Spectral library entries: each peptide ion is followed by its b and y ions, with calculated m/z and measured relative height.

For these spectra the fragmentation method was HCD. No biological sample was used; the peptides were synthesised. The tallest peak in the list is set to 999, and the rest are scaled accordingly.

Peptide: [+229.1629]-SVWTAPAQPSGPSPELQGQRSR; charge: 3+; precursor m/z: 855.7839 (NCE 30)
175.119  120 (y1+)
262.151  90 (y2+)
302.170  40 (y5++)
317.202  260 (b1+)
366.199  30 (y6++)
416.271  380 (b2+)
422.741  430 (y7++)
535.789  170 (y9++)
602.350  220 (b3+)
627.831  140 (y11++)
703.398  320 (b4+)
731.391  60 (y6+)
774.435  999 (b5+)
847.932  30 (y16++)
896.458  719 (y17++)
931.977  300 (y18++)
942.525  250 (b7+)
982.501  470 (y19++)
1070.583  689 (b8+)
1075.541  689 (y20++)
1125.075  360 (y21++)
1152.600  50 (b20++)
1196.116  200 (b21++)
1254.668  110 (b10+)
1311.689  90 (b11+)
1495.761  140 (y14+)
1721.870  50 (b15+)

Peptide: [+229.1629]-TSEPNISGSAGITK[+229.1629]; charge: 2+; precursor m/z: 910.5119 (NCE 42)
331.218  889 (b1+)
376.276  829 (y1+)
418.250  839 (b2+)
475.279  30 (y8++)
477.323  709 (y2+)
547.292  999 (b3+)
590.407  100 (y3+)
644.345  90 (b4+)
647.429  270 (y4+)
718.466  150 (y5+)
758.388  440 (b5+)
805.498  90 (y6+)
862.520  130 (y7+)
871.472  100 (b6+)
949.552  190 (y8+)
958.504  50 (b7+)
1015.526  30 (b8+)
1062.636  50 (y9+)
1102.558  40 (b9+)
1173.595  30 (b10+)
1176.679  20 (y10+)
1230.616  50 (b11+)
1273.731  80 (y11+)
1343.700  10 (b12+)

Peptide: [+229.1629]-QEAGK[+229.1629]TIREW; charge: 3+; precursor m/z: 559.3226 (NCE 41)
205.097  170 (y1+)
334.140  30 (y2+)
358.229  649 (b1+)
486.798  879 (b5++)
487.271  799 (b2+)
490.241  140 (y3+)
531.319  60 (y6++)
537.321  999 (b6++)
558.308  230 (b3+)
559.830  110 (y7++)
593.863  440 (b7++)
595.348  380 (y8++)
615.330  160 (b4+)
659.869  290 (y9++)
704.373  140 (y5+)
736.435  30 (b9++)
1118.652  50 (y7+)
1189.689  70 (y8+)
1318.732  100 (y9+)

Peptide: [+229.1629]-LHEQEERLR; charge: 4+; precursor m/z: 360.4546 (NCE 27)
175.119  200 (y1+)
222.656  130 (y3++)
240.660  360 (b2++)
287.177  679 (y4++)
288.203  100 (y2+)
305.182  120 (b3++)
343.254  639 (b1+)
351.698  150 (y5++)
366.188  140 (y8+++)
369.211  180 (b4++)
384.538  60 (b7+++)
415.728  519 (y6++)
433.732  160 (b5++)
480.249  999 (y7++)
480.313  240 (b2+)
548.778  70 (y8++)
609.356  80 (b3+)

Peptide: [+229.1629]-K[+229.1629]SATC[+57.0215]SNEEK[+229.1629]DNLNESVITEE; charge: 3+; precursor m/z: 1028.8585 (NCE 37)
148.060  304 (y1+)
277.103  348 (y2+)
294.218  87 (b1++)
337.734  174 (b2++)
373.252  217 (b3++)
378.151  521 (y3+)
423.776  174 (b4++)
491.235  130 (y4+)
503.791  304 (b5++)
547.307  304 (b6++)
587.428  521 (b1+)
604.329  391 (b7++)
668.850  478 (b8++)
674.460  217 (b2+)
733.372  348 (b9++)
745.497  174 (b3+)
846.545  174 (b4+)
912.000  217 (b10++)
969.514  999 (b11++)
1006.576  130 (b5+)
1026.535  782 (b12++)
1083.077  391 (b13++)
1093.608  87 (b6+)
1140.099  478 (b14++)
1204.620  434 (b15++)
1207.651  130 (b7+)
1248.136  608 (b16++)
1297.670  174 (b17++)
1336.693  130 (b8+)
1465.736  87 (b9+)

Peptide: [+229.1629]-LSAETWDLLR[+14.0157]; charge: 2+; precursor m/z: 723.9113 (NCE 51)
189.135  999 (y1+)
302.219  70 (y2+)
343.254  380 (b1+)
415.303  290 (y3+)
430.286  380 (b2+)
501.323  270 (b3+)
530.330  20 (y4+)
630.366  330 (b4+)
731.414  120 (b5+)
817.457  20 (y6+)
1032.520  40 (b7+)

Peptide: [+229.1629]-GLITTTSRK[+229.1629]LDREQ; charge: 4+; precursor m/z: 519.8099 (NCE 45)
147.076  70 (y1+)
287.192  300 (b1+)
400.276  999 (b2+)
420.912  10 (y8+++)
432.220  230 (y3+)
509.298  80 (y6++)
513.360  370 (b3+)
530.322  30 (b8++)
547.247  30 (y4+)
549.006  100 (b11+++)
559.655  10 (y12+++)
587.349  20 (y7++)
614.407  90 (b4+)
660.331  40 (y5+)
681.389  20 (y9++)
715.455  30 (b5+)
731.912  10 (y10++)
782.436  40 (y11++)
816.503  10 (b6+)
823.006  20 (b11++)
838.978  20 (y12++)
1017.589  10 (y6+)

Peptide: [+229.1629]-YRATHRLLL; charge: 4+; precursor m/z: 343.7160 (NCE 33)
132.102  100 (y1+)
245.186  10 (y2+)
275.171  60 (b2++)
286.831  20 (b5+++)
310.690  10 (b3++)
338.865  999 (b6+++)
361.213  40 (b4++)
376.559  180 (b7+++)
393.234  20 (b1+)
414.254  30 (b8+++)
429.743  90 (b5++)
507.793  40 (b6++)
514.371  30 (y4+)
564.335  20 (b7++)

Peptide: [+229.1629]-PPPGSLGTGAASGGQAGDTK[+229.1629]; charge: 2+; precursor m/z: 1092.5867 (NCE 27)
327.223  80 (b1+)
376.276  160 (y1+)
424.276  60 (b2+)
477.323  999 (y2+)
578.350  60 (b4+)
649.372  120 (y4+)
665.382  60 (b5+)
720.409  100 (y5+)
778.466  160 (b6+)
929.479  60 (y19++)
936.535  40 (b8+)
962.510  80 (y8+)
1049.542  120 (y9+)
1064.594  100 (b10+)
1120.580  60 (y10+)
1135.631  80 (b11+)
1222.663  60 (b12+)
1248.638  60 (y12+)
1406.707  40 (y14+)
1707.850  160 (b18+)
1857.950  60 (y19+)

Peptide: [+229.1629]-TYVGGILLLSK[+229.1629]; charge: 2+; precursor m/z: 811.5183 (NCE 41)
331.218  999 (b1+)
376.276  490 (y1+)
463.308  689 (y2+)
494.281  979 (b2+)
576.392  450 (y3+)
593.350  420 (b3+)
650.371  270 (b4+)
689.476  300 (y4+)
707.393  819 (b5+)
802.560  210 (y5+)
820.477  619 (b6+)
915.644  30 (y6+)
933.561  480 (b7+)
972.665  60 (y7+)
1029.687  160 (y8+)
1046.645  210 (b8+)
1128.755  50 (y9+)
1159.729  60 (b9+)
1246.761  10 (b10+)
1291.819  40 (y10+)

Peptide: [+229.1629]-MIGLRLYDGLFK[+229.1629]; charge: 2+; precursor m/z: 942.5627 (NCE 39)
361.211  390 (b1+)
376.276  500 (y1+)
474.295  220 (b2+)
523.344  180 (y2+)
531.316  230 (b3+)
596.341  120 (b8++)
624.852  20 (b9++)
636.428  30 (y3+)
644.400  130 (b4+)
693.450  460 (y4+)
705.919  20 (y10++)
762.461  30 (y11++)
800.501  120 (b5+)
808.477  60 (y5+)
913.585  20 (b6+)
971.540  70 (y6+)
1076.649  60 (b7+)
1084.624  60 (y7+)
1191.676  999 (b8+)
1248.697  40 (b9+)
1508.850  40 (b11+)
1523.915  20 (y11+)